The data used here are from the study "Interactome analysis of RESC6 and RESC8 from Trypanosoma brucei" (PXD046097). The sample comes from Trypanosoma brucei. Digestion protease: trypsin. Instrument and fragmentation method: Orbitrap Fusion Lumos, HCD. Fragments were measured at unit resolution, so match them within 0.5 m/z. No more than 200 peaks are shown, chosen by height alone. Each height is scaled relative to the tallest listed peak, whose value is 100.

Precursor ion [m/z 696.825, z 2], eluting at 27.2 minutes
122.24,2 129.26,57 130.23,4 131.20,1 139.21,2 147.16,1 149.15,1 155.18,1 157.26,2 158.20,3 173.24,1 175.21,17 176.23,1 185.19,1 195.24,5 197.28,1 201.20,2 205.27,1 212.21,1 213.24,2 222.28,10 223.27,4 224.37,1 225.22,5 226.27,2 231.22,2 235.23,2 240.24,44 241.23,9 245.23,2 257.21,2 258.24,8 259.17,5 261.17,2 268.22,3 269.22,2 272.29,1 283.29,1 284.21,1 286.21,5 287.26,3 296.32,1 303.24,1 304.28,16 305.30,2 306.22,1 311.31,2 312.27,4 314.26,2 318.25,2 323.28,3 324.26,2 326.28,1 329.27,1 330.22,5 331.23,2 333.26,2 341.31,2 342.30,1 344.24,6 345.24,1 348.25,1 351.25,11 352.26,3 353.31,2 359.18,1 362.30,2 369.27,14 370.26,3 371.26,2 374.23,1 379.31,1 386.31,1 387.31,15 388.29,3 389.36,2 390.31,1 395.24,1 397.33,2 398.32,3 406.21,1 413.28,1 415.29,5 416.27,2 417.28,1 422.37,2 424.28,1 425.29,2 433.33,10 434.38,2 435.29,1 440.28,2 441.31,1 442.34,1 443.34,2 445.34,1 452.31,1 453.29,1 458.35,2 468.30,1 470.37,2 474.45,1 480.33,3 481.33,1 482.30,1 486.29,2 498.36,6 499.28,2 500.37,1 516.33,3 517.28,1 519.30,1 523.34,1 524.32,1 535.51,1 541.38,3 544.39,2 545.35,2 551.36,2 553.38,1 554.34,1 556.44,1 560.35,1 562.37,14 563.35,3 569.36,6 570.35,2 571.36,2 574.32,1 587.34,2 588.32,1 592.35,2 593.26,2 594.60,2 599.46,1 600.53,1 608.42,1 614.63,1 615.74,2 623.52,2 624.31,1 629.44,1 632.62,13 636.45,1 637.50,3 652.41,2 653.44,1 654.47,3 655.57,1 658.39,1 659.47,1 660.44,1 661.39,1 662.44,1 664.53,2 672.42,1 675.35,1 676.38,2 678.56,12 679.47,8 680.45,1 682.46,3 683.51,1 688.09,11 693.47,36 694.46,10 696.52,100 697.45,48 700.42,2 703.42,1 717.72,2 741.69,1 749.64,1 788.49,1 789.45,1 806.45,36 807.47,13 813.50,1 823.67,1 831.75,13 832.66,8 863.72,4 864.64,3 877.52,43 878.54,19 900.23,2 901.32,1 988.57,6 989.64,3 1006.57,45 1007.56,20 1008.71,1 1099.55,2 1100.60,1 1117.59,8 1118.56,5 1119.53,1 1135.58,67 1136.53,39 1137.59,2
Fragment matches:
  157.26 y(1)-H2O
  158.20 y(1)-NH3
  175.21 y(1)
  240.24 b(2)-H2O
  258.24 b(2)
  304.28 y(2)
  369.27 b(3)-H2O
  387.31 b(3)
  388.29 b(3) iso1
  415.29 y(3)-H2O
  433.33 y(3)
  434.38 y(3) iso1
  498.36 b(4)-H2O
  516.33 b(4)
  517.28 b(4) iso1
  544.39 y(4)-H2O
  562.37 y(4)
  563.35 y(4) iso1
  569.36 b(5)-H2O
  587.34 b(5)
  588.32 b(5) iso1
  632.62 y(10)++
  676.38 y(5)-NH3
  682.46 b(6)-H2O
  683.51 b(6)-H2O iso1
  688.09 p-H2O++
  693.47 y(5)
  694.46 y(5) iso1
  700.42 b(6)
  806.45 y(6)
  807.47 y(6) iso1
  877.52 y(7)
  878.54 y(7) iso1
  988.57 y(8)-H2O
  989.64 y(8)-H2O iso1
  1006.57 y(8)
  1007.56 y(8) iso1
  1117.59 y(9)-H2O
  1135.58 y(9)
  1136.53 y(9) iso1
Hits:
- EKEEALMEEER | 99%
Matched intensity: 50% | Bonds covered: 10 of 10 | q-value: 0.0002 | Species: Trypanosoma brucei | Precursor neutral mass: 1391.635 Da | Order taken from the database: none